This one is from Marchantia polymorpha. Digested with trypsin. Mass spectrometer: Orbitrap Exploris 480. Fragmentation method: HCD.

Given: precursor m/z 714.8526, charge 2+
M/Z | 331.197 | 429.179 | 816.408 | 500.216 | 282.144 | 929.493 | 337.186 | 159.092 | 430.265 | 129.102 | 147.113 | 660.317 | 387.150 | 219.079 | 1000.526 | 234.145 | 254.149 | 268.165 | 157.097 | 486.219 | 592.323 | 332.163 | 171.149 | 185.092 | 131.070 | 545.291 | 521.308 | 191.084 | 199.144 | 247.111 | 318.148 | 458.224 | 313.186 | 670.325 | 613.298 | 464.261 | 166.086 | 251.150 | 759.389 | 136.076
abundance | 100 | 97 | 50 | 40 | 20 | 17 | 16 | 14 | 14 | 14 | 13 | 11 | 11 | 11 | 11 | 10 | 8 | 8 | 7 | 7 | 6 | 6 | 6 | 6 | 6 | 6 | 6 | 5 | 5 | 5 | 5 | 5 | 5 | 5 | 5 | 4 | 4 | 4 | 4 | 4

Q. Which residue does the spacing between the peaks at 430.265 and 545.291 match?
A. A difference of 115.026 is observed; it matches aspartate (D), residue mass 115.027.

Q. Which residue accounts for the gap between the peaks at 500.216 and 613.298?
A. gap=113.082; residue=leucine or isoleucine (L/I); residue mass=113.084

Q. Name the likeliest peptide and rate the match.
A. (pyro)-QAVM(ox)AIGVDDVPSK
Match probability: 99%
Could also be: none found

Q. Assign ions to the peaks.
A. 129.102: y1-H2O | 147.113: y1 | 157.097: internal GV | 185.092: internal PS | 191.084: internal M(ox)A-CO | 219.079: internal M(ox)A | 234.145: y2 | 247.111: internal VM(ox) | 254.149: a3 | 282.144: b3 | 313.186: y3-H2O | 318.148: internal AVM(ox) | 331.197: y3 | 332.163: internal M(ox)AI | 387.150: internal GVDD | 429.179: b4 | 430.265: y4 | 500.216: b5 | 545.291: y5 | 613.298: b6 | 660.317: y6 | 670.325: b7 | 759.389: y7 | 816.408: y8 | 929.493: y9 | 1000.526: y10